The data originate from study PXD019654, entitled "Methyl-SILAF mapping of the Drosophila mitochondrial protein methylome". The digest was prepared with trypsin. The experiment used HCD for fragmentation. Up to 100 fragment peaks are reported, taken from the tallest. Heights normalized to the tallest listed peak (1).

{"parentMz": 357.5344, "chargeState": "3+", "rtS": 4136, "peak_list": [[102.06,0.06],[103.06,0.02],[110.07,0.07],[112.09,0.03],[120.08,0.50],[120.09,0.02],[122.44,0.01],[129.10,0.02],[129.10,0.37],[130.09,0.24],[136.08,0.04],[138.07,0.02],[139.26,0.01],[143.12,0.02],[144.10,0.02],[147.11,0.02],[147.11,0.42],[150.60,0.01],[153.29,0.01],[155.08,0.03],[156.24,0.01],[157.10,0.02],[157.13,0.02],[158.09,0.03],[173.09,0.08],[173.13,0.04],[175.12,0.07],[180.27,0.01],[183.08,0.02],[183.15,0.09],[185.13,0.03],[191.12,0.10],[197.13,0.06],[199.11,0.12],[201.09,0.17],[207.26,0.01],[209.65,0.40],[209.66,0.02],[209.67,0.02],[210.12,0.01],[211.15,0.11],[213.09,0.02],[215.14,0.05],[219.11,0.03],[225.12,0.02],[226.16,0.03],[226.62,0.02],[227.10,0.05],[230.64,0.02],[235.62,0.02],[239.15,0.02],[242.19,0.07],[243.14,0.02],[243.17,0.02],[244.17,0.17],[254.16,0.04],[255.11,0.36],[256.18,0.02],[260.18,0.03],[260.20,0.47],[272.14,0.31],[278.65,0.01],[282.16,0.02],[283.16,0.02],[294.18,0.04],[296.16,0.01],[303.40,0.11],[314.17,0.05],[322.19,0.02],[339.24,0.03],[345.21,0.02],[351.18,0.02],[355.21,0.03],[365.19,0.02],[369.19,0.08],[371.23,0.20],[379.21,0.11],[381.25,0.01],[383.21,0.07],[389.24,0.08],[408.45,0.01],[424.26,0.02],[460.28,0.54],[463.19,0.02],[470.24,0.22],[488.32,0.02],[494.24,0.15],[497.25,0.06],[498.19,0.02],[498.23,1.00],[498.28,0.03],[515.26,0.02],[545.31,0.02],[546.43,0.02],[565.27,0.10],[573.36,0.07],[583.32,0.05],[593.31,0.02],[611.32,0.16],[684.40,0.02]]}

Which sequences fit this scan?
DRPEIAELK (almost certain, 99%)

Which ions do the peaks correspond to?
147.11 = y1 | 260.20 = y2 | 389.24 = y3 | 460.28 = y4 | 230.64 = y4^2 | 573.36 = y5 | 272.14 = b2 | 369.19 = b3 | 498.23 = b4 | 611.32 = b5 | 129.10 = y1-18 | 130.09 = y1-17 | 242.19 = y2-18 | 243.17 = y2-17 | 371.23 = y3-18 | 684.40 = y6-18 | 255.11 = b2-17 | 351.18 = b3-18 | 593.31 = b5-18 | 470.24 = a4 | 583.32 = a5 | 157.13 = internal IA-28 | 173.09 = internal AE-28 | 183.08 = internal AE-18 | 185.13 = internal IA | 199.11 = internal PE-28 | 201.09 = internal AE | 215.14 = internal EI-28 | 225.12 = internal EI-18 | 227.10 = internal PE | 243.14 = internal EI | 254.16 = internal RP | 296.16 = internal EIA-18 | 314.17 = internal EIA | 365.19 = internal RPE-18 | 383.21 = internal RPE | 102.06 = E immonium | 112.09 = R-17 immonium

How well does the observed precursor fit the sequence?
Error +4.3 ppm vs. calculated m/z 357.5329.

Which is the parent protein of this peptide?
Enoyl-[acyl-carrier-protein] reductase, mitochondrial (Mecr, Q9V6U9), residues 197 to 205 (other genes whose proteins hold it: 1).

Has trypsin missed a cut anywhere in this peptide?
The peptide contains none.